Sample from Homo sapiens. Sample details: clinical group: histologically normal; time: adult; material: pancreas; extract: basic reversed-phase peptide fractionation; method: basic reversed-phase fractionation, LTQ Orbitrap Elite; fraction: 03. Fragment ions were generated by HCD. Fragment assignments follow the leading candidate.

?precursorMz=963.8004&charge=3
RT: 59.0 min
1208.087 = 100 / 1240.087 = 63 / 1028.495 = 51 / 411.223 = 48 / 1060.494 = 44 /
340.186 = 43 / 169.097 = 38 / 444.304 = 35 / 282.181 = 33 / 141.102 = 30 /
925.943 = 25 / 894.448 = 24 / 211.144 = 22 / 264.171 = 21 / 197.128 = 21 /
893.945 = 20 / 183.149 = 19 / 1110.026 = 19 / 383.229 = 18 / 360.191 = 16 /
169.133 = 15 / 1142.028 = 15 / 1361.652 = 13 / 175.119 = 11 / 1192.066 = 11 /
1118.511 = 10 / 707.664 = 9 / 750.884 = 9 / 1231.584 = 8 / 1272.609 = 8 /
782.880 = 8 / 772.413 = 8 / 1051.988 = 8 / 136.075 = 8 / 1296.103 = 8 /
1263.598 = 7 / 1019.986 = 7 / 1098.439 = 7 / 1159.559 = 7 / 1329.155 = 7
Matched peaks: 175.119 (y1), 444.304 (y3), 782.880 (y13(2+)), 925.943 (y16(2+)), 1060.494 (y19(2+)), 1142.028 (y20(2+)), 1240.087 (y22(2+)), 169.097 (b2), 282.181 (b3), 411.223 (b4), 750.884 (y13-CH4SO(2+)), 893.945 (y16-CH4SO(2+)), 1028.495 (y19-CH4SO(2+)), 1051.988 (y19-NH3(2+)), 1110.026 (y20-CH4SO(2+)), 1208.087 (y22-CH4SO(2+)), 1231.584 (y22-NH3(2+)), 1296.103 (y23-NH3(2+)), 264.171 (b3-H2O), 141.102 (a2), 383.229 (a4), 169.133 (internal-PV-CO), 183.149 (internal-PL-CO), 197.128 (internal-PV), 211.144 (internal-PL), 340.186 (internal-PLE), 360.191 (internal-PVY), 136.075 (imm. Y), 894.448 (y16-CH4SO(2+) iso1)
Proposed peptides:
  APLEPVYPGDNATPEQM[Oxidation]AQYAADLRR	90%
Modifications: oxidation on M17
Chemical formula: C125H193N35O42S
Monoisotopic mass: 2888.3763 Da
Precursor mass error: +1.1 ppm
Intensity explained: 89%
Source protein: Pancreatic polypeptide prohormone (PPY, P01298)
Residues: 30-55
Precursor neutral mass: 2888.379 Da
Residues the ladder does not order: A1-P2, P5-V6, P8-D10, N11-T13, P14-D23, L24-R25